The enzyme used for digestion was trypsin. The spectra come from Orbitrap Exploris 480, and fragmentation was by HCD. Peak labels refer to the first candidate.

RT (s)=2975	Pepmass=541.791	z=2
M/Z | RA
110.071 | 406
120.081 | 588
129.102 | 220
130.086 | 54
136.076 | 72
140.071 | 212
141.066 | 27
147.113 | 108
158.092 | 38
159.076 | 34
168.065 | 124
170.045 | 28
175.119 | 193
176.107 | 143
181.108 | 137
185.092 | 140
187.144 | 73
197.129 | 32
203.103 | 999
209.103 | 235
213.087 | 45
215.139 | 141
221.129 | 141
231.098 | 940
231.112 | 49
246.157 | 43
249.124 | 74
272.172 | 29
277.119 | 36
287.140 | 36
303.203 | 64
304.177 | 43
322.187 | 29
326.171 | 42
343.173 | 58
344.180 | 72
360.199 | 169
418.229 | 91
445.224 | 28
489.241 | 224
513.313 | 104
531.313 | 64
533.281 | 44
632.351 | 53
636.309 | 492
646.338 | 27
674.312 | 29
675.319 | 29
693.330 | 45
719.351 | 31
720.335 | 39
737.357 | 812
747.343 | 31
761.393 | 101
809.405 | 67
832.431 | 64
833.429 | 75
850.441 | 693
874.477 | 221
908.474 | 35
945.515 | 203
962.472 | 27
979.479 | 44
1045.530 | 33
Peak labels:
| m/z | ion |
|---|---|
| 110.07 | imm H |
| 158.09 | y1-NH3 |
| 175.12 | y1 |
| 181.11 | a2 |
| 209.10 | b2 |
| 304.18 | b3-H2O |
| 322.19 | b3 |
| 445.22 | y3-NH3 |
| 533.28 | y4 |
| 632.35 | y5 |
| 761.39 | y6 |
| 874.48 | y7 |
| 945.52 | y8 |
Best hit: HAIEVAWTR
Estimated probability: 99%
PTMs: none | Molecular formula: C49H75N15O13 | Monoisotopic mass: 1081.5669 Da | Backbone bonds with an ion: 6 of 8 | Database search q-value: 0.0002 | Neutral mass: 1081.567 Da | Stretches of unproven order: A6-T8
Apparently also in the isolation window: TELTFENAR [z=2] - b2 231.10, y2 246.16, b3 344.18, y3 360.20, y4 489.24, y5 636.31, y6 737.36, y7 850.44, y8 979.48